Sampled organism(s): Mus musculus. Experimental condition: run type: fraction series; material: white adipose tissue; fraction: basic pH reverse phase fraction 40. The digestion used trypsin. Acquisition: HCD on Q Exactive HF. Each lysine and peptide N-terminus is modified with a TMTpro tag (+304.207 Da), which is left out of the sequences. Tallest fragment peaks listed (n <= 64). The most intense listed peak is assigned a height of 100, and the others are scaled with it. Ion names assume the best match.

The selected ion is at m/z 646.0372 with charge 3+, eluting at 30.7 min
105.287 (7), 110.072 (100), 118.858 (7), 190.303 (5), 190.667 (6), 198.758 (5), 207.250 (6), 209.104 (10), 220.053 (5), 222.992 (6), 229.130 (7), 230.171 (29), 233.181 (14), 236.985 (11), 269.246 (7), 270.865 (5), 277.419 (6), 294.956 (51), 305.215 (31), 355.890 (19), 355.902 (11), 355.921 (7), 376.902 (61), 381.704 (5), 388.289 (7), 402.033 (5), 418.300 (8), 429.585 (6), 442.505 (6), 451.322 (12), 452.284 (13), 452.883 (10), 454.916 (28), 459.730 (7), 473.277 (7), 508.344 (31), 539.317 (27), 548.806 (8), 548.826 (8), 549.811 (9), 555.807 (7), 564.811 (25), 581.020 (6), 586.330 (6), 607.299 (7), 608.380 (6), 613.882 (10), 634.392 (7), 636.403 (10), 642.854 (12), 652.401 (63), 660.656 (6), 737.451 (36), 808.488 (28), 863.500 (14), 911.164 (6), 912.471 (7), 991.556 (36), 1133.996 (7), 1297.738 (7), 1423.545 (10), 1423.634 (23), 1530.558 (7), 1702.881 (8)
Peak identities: 451.322 [y1 +K] | 508.344 [y2 +G] | 636.403 [y3 +Q] | 737.451 [y4 +T] | 808.488 [y5 +A] | 473.277 [y6++ +H] | 642.854 [y10++] | 452.284 [b1 +F] | 539.317 [b2 +S] | 652.401 [b3 +L] | 863.500 [b6 +PGG] | 991.556 [b7 +Q] | 564.811 [b8++ +H] | 634.392 [b3-H2O] | 555.807 [b8-H2O++] | 209.104 [internal-HA] | 110.072 [Imm-H] | 305.215 [cleaved tag]
ID: FSLPGGQHATQGK
Reliability: 99%
Modifications: only the fixed ones
Mass error: +3.8 ppm